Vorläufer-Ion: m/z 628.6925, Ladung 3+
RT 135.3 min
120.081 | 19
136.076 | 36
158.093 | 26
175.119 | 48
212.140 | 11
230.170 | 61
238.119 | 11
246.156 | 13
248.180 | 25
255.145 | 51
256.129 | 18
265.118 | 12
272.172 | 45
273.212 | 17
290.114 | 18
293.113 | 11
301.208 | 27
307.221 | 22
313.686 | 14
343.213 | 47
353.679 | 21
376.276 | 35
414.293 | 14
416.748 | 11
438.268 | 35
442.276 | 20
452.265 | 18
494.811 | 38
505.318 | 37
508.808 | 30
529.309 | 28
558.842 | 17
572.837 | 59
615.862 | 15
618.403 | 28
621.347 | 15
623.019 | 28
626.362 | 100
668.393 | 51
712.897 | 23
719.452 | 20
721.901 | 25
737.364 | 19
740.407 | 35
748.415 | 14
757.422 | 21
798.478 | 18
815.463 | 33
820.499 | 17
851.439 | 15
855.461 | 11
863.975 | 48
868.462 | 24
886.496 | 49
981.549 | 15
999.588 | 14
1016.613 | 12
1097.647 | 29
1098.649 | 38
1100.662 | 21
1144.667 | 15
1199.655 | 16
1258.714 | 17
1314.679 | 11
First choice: (tmt)-ALRDFALQNPSAVPR [confident]
Modifications: a TMT 6/10/11-plex tag on the N-terminus
Calculated mass: 1883.0580 Da
Explained intensity: 65%
Cleavages seen: 14 of 14
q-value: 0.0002
From protein: Insulin-like growth factor-binding protein complex acid labile subunit (IGFALS, P35858)
Protein positions: 546-560
Measured neutral mass: 1883.056 Da
Fragment matches: 120.081 (Imm-F), 158.093 (y1-NH3), 175.119 (y1), 230.170 (whole tag), 238.119 (int. PSA-H2O), 255.145 (y2-NH3), 256.129 (int. PSA), 272.172 (y2), 273.212 (a1), 301.208 (b1), 313.686 (y6(2+)), 343.213 (b4(2+)), 414.293 (b2), 416.748 (b5(2+)), 442.276 (y4), 452.265 (b6(2+)), 508.808 (b7(2+)), 529.309 (y5), 572.837 (b8(2+)), 621.347 (b9-NH3(2+)), 623.019 (precursor-NH3(3+)), 626.362 (y6), 668.393 (b4-NH3), 712.897 (b11-H2O(2+)), 721.901 (b11(2+)), 740.407 (y7), 748.415 (b12-H2O(2+)), 757.422 (b12(2+)), 815.463 (b5-NH3), 851.439 (y8-NH3), 868.462 (y8), 886.496 (b6-NH3), 981.549 (y9), 999.588 (b7-NH3), 1016.613 (b7), 1144.667 (b8), 1199.655 (y11), 1258.714 (b9), 1314.679 (y12)

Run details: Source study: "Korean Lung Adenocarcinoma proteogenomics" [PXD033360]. Material from Homo sapiens was analysed. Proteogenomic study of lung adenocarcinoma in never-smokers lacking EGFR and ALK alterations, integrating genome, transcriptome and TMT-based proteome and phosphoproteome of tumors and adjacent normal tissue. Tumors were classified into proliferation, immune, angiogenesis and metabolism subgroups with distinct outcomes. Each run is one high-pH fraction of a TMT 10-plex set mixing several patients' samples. Sample details: material: lung tissue; clinical group: never-smoker lung adenocarcinoma without EGFR or ALK alteration; extract: tryptic peptides, high-pH reversed-phase fraction, global proteome; fraction: 10. Protease used: trypsin. The mass spectrometer used was Q Exactive, with HCD as the fragmentation method.